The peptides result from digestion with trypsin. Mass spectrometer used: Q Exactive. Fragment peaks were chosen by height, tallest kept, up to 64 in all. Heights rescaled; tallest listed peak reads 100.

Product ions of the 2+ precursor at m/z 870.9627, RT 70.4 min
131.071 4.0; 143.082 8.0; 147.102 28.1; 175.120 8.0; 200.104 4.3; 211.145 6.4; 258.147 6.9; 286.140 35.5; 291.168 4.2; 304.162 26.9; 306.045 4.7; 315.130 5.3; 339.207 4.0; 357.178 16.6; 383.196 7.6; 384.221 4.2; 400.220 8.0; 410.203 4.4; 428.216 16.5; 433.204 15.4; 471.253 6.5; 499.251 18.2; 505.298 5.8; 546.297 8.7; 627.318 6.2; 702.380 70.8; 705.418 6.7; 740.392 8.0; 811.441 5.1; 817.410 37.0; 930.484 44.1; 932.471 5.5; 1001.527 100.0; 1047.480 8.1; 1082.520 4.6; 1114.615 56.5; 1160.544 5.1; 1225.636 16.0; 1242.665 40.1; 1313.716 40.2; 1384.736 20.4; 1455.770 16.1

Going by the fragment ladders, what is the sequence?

A neutral mass of 1739.911 Da follows from the precursor at m/z 870.9627 with charge 2+.

Take water plus a proton (19.018) as the start and read the y series from the C-terminus:
y1 175.120: +156.102 = R
y2 304.162: +129.042 = E
y3 433.204: +129.042 = E
y4 546.297: +113.093 = L/I
y? 702.380: +156.083 = a gap (could be R, or G + V, in either order)
y? 817.410: +115.030 = D
y? 930.484: +113.074 = L/I
y? 1001.527: +71.043 = A
y? 1114.615: +113.088 = L/I
y? 1242.665: +128.050 = Q
y? 1313.716: +71.051 = A
y? 1384.736: +71.020 = A
y? 1455.770: +71.034 = A
Between the last y ion and the whole peptide (MH+): 285.15 = a gap (could be E + R, or V + W, in either order)

b fragments, read from the N-terminus, starting with one proton (1.007):
b? 286.140: +285.133 = a gap (could be E + R, or V + W, in either order)
b? 357.178: +71.038 = A
b? 428.216: +71.038 = A
b? 499.251: +71.035 = A
b? 627.318: +128.067 = Q
b? 740.392: +113.074 = L/I
b? 811.441: +71.049 = A

From these steps alone: <gap 285.133>AAAQLALD<gap 156.083>LEER. L stands for leucine or isoleucine, which have the same mass.

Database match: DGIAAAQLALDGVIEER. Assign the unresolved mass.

285.133 Da is DGI, whose residues add up to 285.132.
156.083 Da is GV, whose residues add up to 156.090.
Whole peptide: calculated 1739.905 Da, measured 1739.911.

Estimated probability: 99%
Annotation:
175.12  y1
304.16  y2
433.20  y3
546.30  y4
702.38  y6
817.41  y7
930.48  y8
1001.53  y9
1114.62  y10
1242.67  y11
1313.72  y12
1384.74  y13
1455.77  y14
286.14  b3
357.18  b4
428.22  b5
499.25  b6
627.32  b7
740.39  b8
811.44  b9
1225.64  y11-NH3
410.20  b5-H2O
258.15  a3
400.22  a5
471.25  a6
143.08  internal-AA
200.10  internal-AQ